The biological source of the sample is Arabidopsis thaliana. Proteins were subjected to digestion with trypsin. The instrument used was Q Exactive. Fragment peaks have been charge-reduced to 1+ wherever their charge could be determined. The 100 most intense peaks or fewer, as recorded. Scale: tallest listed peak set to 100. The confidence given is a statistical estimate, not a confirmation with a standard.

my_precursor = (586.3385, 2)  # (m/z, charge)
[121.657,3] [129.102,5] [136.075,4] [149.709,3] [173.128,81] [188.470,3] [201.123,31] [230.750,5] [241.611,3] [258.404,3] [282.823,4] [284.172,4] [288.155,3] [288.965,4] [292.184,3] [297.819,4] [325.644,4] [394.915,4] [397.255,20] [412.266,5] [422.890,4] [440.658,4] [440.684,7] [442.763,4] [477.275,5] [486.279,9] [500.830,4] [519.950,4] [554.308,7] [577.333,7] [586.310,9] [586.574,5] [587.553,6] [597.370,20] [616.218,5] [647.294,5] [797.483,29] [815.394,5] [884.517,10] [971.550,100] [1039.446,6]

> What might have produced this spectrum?
SLSSSITVLHK - 99%

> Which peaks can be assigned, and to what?
284.172 -> y2, 397.255 -> y3, 597.370 -> y5, 797.483 -> y7, 884.517 -> y8, 442.763 -> y8(2+), 971.550 -> y9, 486.279 -> y9(2+), 201.123 -> b2, 288.155 -> b3, 129.102 -> y1-18, 477.275 -> y9-18(2+), 173.128 -> a2, 577.333 -> precursor-18(2+)

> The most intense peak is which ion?
The peak at m/z 971.550 comes from y9, that is, the last 9 residues (SSSITVLHK), charge 1+.

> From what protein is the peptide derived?
BTB/POZ domain-containing protein SR1IP1 (SR1IP1, Q66GP0), residues 135 to 145 (not unique: other genes encoding it, 1).

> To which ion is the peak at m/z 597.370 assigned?
The identity of the m/z 597.370 peak is y5: the last 5 residues (TVLHK), charge 1+.